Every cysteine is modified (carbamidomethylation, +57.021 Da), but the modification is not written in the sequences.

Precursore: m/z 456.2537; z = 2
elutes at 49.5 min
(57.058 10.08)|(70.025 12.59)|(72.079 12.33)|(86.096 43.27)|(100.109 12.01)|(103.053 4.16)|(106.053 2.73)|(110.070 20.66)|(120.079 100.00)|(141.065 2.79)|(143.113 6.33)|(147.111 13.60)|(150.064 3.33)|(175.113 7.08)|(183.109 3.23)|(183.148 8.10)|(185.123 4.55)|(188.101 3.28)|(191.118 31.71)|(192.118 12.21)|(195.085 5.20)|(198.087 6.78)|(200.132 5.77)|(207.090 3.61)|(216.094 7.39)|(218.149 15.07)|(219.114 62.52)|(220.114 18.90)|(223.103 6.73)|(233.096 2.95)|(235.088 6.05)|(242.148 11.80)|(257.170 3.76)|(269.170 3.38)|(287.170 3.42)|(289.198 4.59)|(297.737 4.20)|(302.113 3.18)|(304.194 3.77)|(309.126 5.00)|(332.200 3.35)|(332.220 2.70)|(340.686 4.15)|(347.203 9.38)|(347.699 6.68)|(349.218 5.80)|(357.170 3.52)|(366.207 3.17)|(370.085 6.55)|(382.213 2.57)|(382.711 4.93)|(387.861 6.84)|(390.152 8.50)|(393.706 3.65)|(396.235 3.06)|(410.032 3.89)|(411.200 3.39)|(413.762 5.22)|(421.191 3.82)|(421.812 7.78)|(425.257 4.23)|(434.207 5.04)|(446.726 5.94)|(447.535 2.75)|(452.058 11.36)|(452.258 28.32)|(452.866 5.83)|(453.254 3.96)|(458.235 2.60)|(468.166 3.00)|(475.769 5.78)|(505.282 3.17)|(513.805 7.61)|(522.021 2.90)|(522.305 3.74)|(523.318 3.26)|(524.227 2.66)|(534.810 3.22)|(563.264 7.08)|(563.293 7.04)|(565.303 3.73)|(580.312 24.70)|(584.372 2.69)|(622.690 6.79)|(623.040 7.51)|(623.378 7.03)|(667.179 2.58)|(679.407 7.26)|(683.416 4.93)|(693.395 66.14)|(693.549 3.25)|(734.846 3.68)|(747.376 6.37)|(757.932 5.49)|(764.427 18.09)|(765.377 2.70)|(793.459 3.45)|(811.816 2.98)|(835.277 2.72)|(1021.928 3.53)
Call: FAIQSFAK, 0.98
Molecular formula: C44H66N10O11 | Mass error: +1.7 ppm | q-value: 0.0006 | From protein: Mitochondrial pyruvate carrier (L484_012453, W9R8X9) | Position in protein: 274-281 | Observed mass: 910.493 Da | Residues the ladder does not order: S5-F6
Interpreted peaks:
immonium L/I	86.096
immonium F	120.079
y1	147.111
a2	191.118
y2	218.149
b2	219.114
b2 13C	220.114
b3	332.200
y6(2+)	347.203
y7(2+)	382.711
int(QSFA)	434.207
y4	452.258
y5-17	563.293
y5	580.312
y6	693.395
b7-18	747.376
y7	764.427

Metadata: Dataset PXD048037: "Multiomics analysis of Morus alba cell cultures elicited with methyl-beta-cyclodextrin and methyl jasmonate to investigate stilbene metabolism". Sample: Morus alba. The sample: material: suspension culture cells; extract: total protein, phenol extraction, tryptic digest; treatment: control (unelicited); time: 24 h. Digestion enzyme: trypsin. Precursors were fragmented using CID; instrument: 6550 iFunnel Q-TOF LC/MS.